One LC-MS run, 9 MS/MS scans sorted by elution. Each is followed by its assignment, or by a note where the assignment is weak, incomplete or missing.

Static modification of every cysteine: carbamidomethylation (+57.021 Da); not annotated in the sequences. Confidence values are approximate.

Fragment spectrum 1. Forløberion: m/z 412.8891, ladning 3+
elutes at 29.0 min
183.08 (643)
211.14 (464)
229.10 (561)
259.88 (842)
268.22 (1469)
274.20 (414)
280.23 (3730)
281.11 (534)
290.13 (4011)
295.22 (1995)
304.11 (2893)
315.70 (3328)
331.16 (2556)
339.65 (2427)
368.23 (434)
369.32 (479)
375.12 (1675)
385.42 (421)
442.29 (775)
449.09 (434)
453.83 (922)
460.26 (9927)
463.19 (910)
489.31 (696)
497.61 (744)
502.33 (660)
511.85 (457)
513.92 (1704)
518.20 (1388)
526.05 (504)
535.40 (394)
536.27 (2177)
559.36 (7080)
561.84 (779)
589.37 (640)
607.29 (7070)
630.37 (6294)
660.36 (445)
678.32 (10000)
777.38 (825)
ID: E(-h2o)VTHSAAVEALK, about even, 55%; EVT(-h2o)HSAAVEALK, less likely, 30%
Ions assigned (first sequence): 183.08 = a_2 | 211.14 = b_2 | 280.23 = y_5(2+) | 295.22 = b_6-18(2+) | 304.11 = b_6(2+) | 315.70 = y_6(2+) | 331.16 = y_3 | 339.65 = b_7(2+) | 442.29 = y_4-18 | 449.09 = b_4 | 453.83 = b_9(2+) | 460.26 = y_4 | 463.19 = y_9(2+) | 489.31 = b_10(2+) | 513.92 = y_10(2+) | 518.20 = b_5-18 | 536.27 = b_5 | 559.36 = y_5 | 607.29 = b_6 | 630.37 = y_6 | 660.36 = b_7-18 | 678.32 = b_7 | 777.38 = b_8

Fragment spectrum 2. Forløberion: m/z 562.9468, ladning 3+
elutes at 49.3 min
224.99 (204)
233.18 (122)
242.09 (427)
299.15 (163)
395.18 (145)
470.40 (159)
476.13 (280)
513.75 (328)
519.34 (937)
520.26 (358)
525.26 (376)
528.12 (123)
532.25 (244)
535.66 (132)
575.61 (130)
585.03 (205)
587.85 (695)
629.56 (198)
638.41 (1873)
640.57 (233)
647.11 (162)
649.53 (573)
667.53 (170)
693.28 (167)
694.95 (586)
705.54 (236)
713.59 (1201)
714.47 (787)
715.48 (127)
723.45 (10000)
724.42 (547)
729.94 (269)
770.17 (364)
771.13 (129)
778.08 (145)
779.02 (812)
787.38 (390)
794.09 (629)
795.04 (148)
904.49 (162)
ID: IQGLTGNVQFD(-h2o)HYGR, more likely than not, 75%
Ions assigned: 242.09 = b_2 | 519.34 = y_14-18(3+) | 532.25 = y_4 | 587.85 = y_10(2+) | 694.95 = y_12(2+) | 723.45 = y_13(2+) | 787.38 = y_14(2+)

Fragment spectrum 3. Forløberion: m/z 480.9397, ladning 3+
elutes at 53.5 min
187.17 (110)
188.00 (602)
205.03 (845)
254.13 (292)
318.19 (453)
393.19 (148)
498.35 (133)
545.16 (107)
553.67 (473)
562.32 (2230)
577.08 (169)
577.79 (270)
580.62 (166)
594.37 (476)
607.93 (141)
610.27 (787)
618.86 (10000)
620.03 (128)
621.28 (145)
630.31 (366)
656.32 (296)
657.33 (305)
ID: RPFQQKPLQLW, almost certain, 99%
Mods: none
Matched intensity: 80%
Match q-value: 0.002
Ions assigned: 205.03 = y_1 | 254.13 = b_2 | 318.19 = y_2 | 562.32 = b_9(2+) | 594.37 = y_9(2+) | 618.86 = b_10(2+) | 656.32 = y_5 | 657.33 = b_5

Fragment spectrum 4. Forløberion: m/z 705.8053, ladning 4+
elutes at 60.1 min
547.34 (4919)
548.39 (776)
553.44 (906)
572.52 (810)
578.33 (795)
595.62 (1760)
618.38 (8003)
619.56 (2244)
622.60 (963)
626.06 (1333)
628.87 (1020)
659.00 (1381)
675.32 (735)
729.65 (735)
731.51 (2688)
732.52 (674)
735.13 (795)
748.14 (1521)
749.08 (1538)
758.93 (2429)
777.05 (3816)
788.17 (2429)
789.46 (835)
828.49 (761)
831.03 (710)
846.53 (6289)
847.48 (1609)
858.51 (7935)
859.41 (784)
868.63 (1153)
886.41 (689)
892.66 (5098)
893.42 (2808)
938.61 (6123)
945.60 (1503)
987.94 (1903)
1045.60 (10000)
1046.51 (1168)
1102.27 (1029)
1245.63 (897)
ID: NHEMFEGN(deam)DKYEGYCVDLASEIAK, more likely than not, 80%; N(deam)HEMFEGNDKYEGYCVDLASEIAK, less likely, 10%
Ions assigned (first sequence): 547.34 = y_5 | 548.39 = y_5 isotope | 553.44 = y_10(2+) | 618.38 = y_6 | 619.56 = y_6 isotope | 626.06 = b_15(3+) or y_11-18(2+) | 731.51 = y_7 | 732.52 = y_7 isotope | 735.13 = b_18(3+) | 748.14 = b_12(2+) | 758.93 = b_19(3+) | 777.05 = b_13(2+) | 828.49 = y_8-18 | 831.03 = b_21(3+) | 846.53 = y_8 | 847.48 = y_8 isotope | 858.51 = b_14(2+) | 868.63 = b_22(3+) | 938.61 = b_15(2+) | 945.60 = y_9 | 987.94 = b_16(2+) | 1045.60 = b_17(2+) | 1102.27 = b_18(2+) | 1245.63 = b_21(2+)

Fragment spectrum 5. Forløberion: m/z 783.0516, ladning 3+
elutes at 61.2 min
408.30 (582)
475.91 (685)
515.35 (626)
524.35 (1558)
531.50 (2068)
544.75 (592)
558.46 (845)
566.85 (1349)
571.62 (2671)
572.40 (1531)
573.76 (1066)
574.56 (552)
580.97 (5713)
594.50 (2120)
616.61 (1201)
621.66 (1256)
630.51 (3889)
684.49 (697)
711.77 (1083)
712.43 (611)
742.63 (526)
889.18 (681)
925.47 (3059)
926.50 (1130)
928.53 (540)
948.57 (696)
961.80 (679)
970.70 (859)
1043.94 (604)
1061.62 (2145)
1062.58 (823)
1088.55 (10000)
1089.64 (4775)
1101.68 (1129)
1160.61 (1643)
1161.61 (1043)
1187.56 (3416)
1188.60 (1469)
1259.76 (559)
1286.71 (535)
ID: LPHPWSGTGQVVYN(-nh3)GSIYFNK, about even, 40%
Ions assigned: 408.30 = y_3 | 531.50 = b_10(2+) | 544.75 = y_9(2+) | 580.97 = b_11(2+) | 594.50 = y_10(2+) | 630.51 = b_12(2+) | 684.49 = y_5 | 711.77 = b_13(2+) | 889.18 = b_17(2+) | 925.47 = y_8 | 926.50 = y_8 isotope | 970.70 = b_18(2+) | 1043.94 = b_19(2+) | 1061.62 = b_10 | 1062.58 = b_10 isotope | 1088.55 = y_9 | 1089.64 = y_9 isotope | 1160.61 = b_11 | 1161.61 = b_11 isotope | 1187.56 = y_10 | 1188.60 = y_10 isotope | 1259.76 = b_12 | 1286.71 = y_11

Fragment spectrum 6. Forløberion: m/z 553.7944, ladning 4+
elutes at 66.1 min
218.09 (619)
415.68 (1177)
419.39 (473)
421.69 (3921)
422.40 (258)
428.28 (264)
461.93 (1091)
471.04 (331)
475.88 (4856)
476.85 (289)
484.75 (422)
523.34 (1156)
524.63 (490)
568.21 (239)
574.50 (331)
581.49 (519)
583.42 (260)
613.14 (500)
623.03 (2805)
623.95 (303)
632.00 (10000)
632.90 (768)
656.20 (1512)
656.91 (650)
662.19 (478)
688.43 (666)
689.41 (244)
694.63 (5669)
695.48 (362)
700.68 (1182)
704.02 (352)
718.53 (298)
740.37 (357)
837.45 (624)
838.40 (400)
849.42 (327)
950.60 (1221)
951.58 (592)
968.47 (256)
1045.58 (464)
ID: not identified

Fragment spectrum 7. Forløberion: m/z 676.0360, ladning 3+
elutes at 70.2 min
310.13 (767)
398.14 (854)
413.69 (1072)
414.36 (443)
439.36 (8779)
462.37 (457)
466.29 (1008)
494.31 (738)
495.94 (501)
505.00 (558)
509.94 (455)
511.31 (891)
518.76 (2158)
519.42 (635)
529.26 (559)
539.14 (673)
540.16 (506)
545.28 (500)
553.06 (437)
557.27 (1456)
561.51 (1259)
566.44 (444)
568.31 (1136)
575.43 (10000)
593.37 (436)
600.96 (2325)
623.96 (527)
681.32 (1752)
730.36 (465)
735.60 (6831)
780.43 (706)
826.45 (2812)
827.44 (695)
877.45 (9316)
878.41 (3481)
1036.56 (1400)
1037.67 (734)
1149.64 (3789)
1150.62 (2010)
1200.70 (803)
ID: AKMD(-h2o)ELRPLIPVLEEYK, about even, 60%; AKMDE(-h2o)LRPLIPVLEEYK, less likely, 20%
Ions assigned (first sequence): 310.13 = y_2 | 413.69 = b_7(2+) | 439.36 = y_3 or y_7(2+) | 462.37 = b_8(2+) | 495.94 = y_8(2+) | 509.94 = b_9-18(2+) | 518.76 = b_9(2+) | 529.26 = a_5 | 539.14 = b_5-18 | 557.27 = b_5 | 566.44 = b_10-18(2+) | 568.31 = y_4 | 575.43 = b_10(2+) | 600.96 = y_10(2+) | 623.96 = b_11(2+) | 681.32 = y_5 | 735.60 = y_12(2+) | 780.43 = y_6 | 826.45 = b_7 | 827.44 = b_7 isotope | 877.45 = y_7 | 878.41 = y_7 isotope | 1036.56 = b_9 | 1037.67 = b_9 isotope | 1149.64 = b_10 | 1150.62 = b_10 isotope | 1200.70 = y_10

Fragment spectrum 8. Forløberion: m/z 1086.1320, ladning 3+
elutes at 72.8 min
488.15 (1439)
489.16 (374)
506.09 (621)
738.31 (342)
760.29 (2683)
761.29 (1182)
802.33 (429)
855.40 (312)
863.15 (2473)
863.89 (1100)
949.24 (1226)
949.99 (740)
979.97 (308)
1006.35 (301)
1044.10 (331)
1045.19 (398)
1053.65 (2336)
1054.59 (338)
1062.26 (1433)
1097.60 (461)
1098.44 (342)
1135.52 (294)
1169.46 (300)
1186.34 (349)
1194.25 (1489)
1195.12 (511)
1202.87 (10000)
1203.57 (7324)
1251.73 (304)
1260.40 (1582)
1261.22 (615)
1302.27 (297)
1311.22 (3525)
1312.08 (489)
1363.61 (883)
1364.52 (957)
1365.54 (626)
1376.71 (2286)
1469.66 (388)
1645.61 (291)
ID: (fo)-FGSWMTDPLAPEGDNRVWYMDGYHNNR, less likely, 25%; FGS(fo)WMTDPLAPEGDNRVWYMDGYHNNR, less likely, 15%
Ions assigned (first sequence): 488.15 = b_4-18 | 489.16 = b_4-18 isotope | 506.09 = b_4 | 738.31 = b_6 | 760.29 = y_6 | 761.29 = y_6 isotope | 863.15 = y_13(2+) | 949.24 = y_15(2+) | 979.97 = y_24(3+) | 1006.35 = y_8 | 1062.26 = y_17(2+) | 1097.60 = y_18(2+) | 1169.46 = y_9 | 1202.87 = y_20(2+) | 1203.57 = a_11 | 1260.40 = y_21(2+)

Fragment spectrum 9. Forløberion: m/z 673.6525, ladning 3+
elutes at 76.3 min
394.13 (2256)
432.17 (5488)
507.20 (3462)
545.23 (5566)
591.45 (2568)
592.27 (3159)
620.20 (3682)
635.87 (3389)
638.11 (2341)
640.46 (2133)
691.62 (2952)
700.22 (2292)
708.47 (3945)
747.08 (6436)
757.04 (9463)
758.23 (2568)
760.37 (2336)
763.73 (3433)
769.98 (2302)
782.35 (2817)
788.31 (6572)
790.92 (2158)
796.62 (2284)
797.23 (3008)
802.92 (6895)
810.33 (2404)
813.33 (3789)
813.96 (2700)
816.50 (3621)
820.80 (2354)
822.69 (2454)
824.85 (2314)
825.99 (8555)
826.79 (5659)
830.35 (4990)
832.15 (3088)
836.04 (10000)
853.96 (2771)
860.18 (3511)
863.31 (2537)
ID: (fo)-FAFLLESTMNEYIEQR, highly likely, 85%
Mods: formylation on the N-terminus
Matched intensity: 30%
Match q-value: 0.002
Ions assigned: 394.13 = b_3 | 432.17 = y_3 | 507.20 = b_4 | 545.23 = y_4 | 592.27 = y_9(2+) or b_10(2+) | 620.20 = b_5 | 635.87 = y_10(2+) | 700.22 = y_11(2+) | 708.47 = y_5 | 757.04 = y_12(2+) | 813.33 = y_13(2+)

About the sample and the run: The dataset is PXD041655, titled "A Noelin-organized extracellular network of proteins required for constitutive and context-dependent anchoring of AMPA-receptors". Species listed for the study: Mus musculus and Rattus norvegicus. Recorded for this sample: method: Orbitrap Elite, nanoLC-MS/MS, CID top-10, positive; genotype: wild type; treatment: affinity purification with anti-His-tag antibody. Digestion enzyme: trypsin. The fragmentation method was CID. Fragment m/z values are accurate only to about 0.5.